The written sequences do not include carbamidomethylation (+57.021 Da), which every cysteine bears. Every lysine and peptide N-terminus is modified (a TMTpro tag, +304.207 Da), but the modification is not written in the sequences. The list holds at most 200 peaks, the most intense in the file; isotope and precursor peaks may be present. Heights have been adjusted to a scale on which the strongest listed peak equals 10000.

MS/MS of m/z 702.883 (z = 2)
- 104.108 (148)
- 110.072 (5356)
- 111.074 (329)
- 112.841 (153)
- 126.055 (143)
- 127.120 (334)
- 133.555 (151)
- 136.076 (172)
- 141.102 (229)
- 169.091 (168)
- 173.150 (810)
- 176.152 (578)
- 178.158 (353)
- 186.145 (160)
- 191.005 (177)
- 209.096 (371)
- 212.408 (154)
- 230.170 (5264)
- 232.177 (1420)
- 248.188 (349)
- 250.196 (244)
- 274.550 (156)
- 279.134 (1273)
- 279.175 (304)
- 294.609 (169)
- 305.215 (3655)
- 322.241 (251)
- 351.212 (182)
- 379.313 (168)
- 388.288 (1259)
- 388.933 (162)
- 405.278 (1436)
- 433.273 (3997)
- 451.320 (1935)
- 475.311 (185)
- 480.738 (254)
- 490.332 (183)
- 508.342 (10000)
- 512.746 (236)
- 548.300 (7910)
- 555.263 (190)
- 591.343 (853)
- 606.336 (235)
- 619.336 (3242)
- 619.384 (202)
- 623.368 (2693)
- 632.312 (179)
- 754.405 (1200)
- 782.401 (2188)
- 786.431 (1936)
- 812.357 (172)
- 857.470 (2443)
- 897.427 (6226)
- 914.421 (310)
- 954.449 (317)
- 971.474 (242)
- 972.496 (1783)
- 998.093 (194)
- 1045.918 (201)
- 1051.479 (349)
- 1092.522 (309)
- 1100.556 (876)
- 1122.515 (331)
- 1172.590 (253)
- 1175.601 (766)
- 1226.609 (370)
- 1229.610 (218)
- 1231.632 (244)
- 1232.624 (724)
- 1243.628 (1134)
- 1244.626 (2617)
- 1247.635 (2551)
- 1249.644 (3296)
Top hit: QDAYDGK [very strong]
Elemental formula: C49[13C]14H99N11[15N]4O20
Calculated mass: 1403.7542 Da
Bond coverage: 6 of 6
From protein: HLA class I histocompatibility antigen, A alpha chain (HLA-A, P04439)
Location: 139-145
Precursor neutral mass: 1403.751 Da
Order not fixed by the main ion series: none
Annotation:
* 451.32 = y1
* 508.34 = y2
* 623.37 = y3
* 786.43 = y4
* 857.47 = y5
* 972.50 = y6
* 433.27 = b1
* 548.30 = b2
* 619.34 = b3
* 782.40 = b4
* 897.43 = b5
* 954.45 = b6
* 490.33 = y2-H2O
* 606.34 = y3-NH3
* 405.28 = a1
* 591.34 = a3
* 754.41 = a4
* 136.08 = imm(Y)
* 305.22 = intact tag
* 127.12 = reporter

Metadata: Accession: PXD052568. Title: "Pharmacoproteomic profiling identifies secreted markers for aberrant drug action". The sample was taken from Homo sapiens. Recorded for this sample: strain: HepaRG. Peptides were produced with trypsin as the protease.